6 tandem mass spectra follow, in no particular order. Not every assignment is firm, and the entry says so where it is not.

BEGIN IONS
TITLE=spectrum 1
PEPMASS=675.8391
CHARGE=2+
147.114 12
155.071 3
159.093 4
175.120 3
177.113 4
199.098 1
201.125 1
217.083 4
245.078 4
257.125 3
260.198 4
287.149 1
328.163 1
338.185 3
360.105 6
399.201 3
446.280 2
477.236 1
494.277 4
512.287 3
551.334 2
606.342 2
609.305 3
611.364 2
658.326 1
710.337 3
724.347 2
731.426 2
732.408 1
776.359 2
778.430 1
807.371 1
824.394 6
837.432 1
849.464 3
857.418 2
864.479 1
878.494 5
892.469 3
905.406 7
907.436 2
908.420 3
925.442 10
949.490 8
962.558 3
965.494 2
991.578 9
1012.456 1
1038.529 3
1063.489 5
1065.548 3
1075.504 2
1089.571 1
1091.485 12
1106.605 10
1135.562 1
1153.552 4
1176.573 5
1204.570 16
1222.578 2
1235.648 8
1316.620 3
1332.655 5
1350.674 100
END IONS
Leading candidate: DEDLFREWLK [almost certain]
Mods: none
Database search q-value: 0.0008
Observed mass: 1349.664 Da
Order taken from the database: none
Peak assignments: 1350.674 precursor, 1204.570 b9, 1091.485 b8, 147.114 y1, 1106.605 y8, 991.578 y7, 1235.648 y9, 905.406 b7, 360.105 b3, 878.494 y6, 1063.489 a8, 1176.573 a9, 159.093 W immonium, 217.083 a2, 260.198 y2, 245.078 b2, 731.426 y5, 776.359 b6, 446.280 y3, 1089.571 y8-NH3

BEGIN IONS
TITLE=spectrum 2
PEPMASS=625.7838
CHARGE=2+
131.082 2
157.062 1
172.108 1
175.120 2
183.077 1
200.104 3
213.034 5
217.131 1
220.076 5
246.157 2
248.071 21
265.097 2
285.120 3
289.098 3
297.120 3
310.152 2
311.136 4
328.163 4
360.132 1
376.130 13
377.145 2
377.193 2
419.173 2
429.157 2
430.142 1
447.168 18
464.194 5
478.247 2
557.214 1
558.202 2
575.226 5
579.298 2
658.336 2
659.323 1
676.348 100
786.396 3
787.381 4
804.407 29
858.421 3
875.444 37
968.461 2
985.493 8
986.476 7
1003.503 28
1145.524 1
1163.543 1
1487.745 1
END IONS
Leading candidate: SC[+57.0215]QAQPTTMAR [almost certain]
Mods: carbamidomethylation on C2
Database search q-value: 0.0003
Observed mass: 1249.553 Da
Order taken from the database: T8-M9
Peak assignments: 676.348 y6, 875.444 y8, 804.407 y7, 1003.503 y9, 248.071 b2, 447.168 b4, 376.130 b3, 985.493 y9-H2O, 986.476 y9-NH3, 220.076 a2, 575.226 b5, 328.163 QAQ internal, 787.381 y7-NH3, 786.396 y7-H2O, 200.104 QA internal, 858.421 y8-NH3, 289.098 C[+57.0215]Q internal, 175.120 y1, 478.247 y4, 579.298 y5, 558.202 b5-NH3, 246.157 y2, 429.157 b4-H2O, 419.173 a4, 658.336 y6-H2O, 430.142 b4-NH3, 557.214 b5-H2O, 659.323 y6-NH3, 1163.543 y10, 360.132 C[+57.0215]QA internal, 172.108 QA-CO internal, 1145.524 y10-H2O

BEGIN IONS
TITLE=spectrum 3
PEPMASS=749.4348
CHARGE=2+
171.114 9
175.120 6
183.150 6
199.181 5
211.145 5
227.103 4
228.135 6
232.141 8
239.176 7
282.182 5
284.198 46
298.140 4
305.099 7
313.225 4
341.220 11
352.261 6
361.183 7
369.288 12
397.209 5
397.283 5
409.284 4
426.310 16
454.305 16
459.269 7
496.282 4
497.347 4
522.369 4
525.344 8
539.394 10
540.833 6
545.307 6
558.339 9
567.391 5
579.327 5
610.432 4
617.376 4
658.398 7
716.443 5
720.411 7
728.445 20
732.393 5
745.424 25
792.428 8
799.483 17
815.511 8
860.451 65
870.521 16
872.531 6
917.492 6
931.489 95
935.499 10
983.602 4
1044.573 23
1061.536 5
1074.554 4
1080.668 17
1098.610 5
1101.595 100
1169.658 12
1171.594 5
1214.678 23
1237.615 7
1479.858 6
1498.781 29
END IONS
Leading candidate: GLLLLC[+57.0215]LWLPSGR [highly likely]
Mods: carbamidomethylation on C6
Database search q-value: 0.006
Observed mass: 1496.855 Da
Order taken from the database: G1-L2, L5-S11
Peak assignments: 1101.595 y9, 284.198 b3, 1214.678 y10, 369.288 a4, 171.114 b2, 232.141 y2, 175.120 y1, 397.283 b4

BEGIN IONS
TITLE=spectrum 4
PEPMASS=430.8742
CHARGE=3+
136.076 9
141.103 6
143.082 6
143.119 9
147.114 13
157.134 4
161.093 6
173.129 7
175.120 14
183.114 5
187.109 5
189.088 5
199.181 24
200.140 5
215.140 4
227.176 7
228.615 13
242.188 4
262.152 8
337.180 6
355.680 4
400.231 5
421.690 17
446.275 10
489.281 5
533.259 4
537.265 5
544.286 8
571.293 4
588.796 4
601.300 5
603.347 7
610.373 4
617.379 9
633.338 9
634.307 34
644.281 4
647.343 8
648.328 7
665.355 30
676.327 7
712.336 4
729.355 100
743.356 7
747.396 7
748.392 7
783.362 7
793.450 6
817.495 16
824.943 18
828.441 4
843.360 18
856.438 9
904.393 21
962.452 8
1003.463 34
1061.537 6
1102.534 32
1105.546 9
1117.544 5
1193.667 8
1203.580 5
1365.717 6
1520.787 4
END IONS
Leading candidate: SEESWKGQPSR [more likely than not]
Observed mass: 1289.601 Da
Peak assignments: 175.120 y1, 544.286 y5, 262.152 y2, 189.088 a2, 1203.580 y10

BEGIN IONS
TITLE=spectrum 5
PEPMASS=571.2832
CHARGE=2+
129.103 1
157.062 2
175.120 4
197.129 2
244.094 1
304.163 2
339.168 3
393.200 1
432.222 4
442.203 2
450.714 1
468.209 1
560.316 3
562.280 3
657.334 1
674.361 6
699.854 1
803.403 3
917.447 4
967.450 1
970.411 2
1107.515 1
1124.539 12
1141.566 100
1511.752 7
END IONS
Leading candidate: [-17.0265]-QLNENKQER [almost certain]
Mods: cyclisation to pyroglutamate on the N-terminus
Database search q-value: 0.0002
Observed mass: 1140.552 Da
Order taken from the database: Q1-L2
Peak assignments: 1141.566 precursor, 674.361 y5, 917.447 y7, 432.222 y3, 175.120 y1, 339.168 b3, 560.316 y4, 803.403 y6, 562.280 precursor-H2O²⁺, 304.163 y2, 197.129 a2, 967.450 b8, 468.209 b4, 393.200 y6-H2O²⁺, 450.714 y7-NH3²⁺, 657.334 y5-NH3

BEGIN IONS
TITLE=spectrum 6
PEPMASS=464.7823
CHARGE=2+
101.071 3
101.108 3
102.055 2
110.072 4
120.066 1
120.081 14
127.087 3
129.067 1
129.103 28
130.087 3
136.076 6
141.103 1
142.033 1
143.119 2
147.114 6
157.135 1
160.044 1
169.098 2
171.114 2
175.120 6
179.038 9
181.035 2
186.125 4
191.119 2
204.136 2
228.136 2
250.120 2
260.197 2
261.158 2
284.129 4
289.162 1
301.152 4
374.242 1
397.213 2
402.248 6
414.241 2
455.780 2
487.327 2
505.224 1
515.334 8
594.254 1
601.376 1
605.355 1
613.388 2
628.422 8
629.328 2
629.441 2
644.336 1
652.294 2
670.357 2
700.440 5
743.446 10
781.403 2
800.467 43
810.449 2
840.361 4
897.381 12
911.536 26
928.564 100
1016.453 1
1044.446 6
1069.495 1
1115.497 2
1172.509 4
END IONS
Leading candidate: KGDLLLNR [almost certain]
Mods: none
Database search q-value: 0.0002
Observed mass: 927.550 Da
Order taken from the database: none
Peak assignments: 928.564 precursor, 800.467 y7, 743.446 y6, 628.422 y5, 515.334 y4, 175.120 y1, 402.248 y3, 186.125 b2, 284.129 b3-NH3, 301.152 b3, 101.108 a1, 397.213 b4-NH3, 455.780 precursor-H2O²⁺, 169.098 b2-NH3, 414.241 b4, 289.162 y2

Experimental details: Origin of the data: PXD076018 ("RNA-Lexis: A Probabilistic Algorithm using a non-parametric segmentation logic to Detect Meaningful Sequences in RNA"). Source species: Homo sapiens. Protein digestion was performed with trypsin. The instrument in this experiment was Orbitrap Exploris 480. Processing: isotope clusters collapsed and converted to charge 1; other peaks left as measured.